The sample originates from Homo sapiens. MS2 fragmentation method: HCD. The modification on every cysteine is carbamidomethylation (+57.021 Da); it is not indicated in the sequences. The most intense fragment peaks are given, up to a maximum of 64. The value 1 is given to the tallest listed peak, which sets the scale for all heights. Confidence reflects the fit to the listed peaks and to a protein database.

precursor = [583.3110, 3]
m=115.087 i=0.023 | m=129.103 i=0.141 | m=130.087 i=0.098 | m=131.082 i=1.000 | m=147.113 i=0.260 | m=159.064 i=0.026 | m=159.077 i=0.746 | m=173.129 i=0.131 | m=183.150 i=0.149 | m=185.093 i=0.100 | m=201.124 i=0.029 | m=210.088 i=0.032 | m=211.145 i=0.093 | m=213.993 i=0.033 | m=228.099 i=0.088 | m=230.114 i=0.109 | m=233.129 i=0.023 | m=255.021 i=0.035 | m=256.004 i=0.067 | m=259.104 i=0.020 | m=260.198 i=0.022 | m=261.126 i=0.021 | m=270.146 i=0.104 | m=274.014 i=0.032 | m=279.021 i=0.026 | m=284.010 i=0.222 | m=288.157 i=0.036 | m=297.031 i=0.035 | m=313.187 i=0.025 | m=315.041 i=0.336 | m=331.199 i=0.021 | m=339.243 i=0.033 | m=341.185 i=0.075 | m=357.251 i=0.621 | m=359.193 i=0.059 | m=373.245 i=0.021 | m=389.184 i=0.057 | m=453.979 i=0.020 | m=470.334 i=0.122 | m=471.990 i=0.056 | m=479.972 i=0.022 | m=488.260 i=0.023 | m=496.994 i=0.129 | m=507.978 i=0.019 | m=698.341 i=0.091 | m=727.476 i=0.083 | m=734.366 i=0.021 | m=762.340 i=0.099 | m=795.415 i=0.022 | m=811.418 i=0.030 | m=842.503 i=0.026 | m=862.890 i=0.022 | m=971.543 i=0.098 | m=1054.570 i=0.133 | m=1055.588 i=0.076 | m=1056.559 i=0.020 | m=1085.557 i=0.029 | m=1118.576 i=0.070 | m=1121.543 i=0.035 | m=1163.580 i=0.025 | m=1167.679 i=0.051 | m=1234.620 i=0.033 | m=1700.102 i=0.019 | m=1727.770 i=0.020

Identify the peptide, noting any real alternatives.
SAASSLIM[Oxidation]EDKEIPIK, 99%

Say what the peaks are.
129.103,y1-H2O
130.087,y1-NH3
131.082,a2
147.113,y1
159.077,b2
173.129,int(SL-CO)
183.150,int(IP-CO)
201.124,int(SL)
211.145,int(IP)
230.114,b3
260.198,y2
261.126,int(IM[Oxidation])
270.146,int(SSL-H2O)
288.157,int(SSL)
357.251,y3
359.193,int(ASSL)
470.334,y4
727.476,y6
842.503,y7
971.543,y8
1085.557,b11-CH4SO
1118.576,y9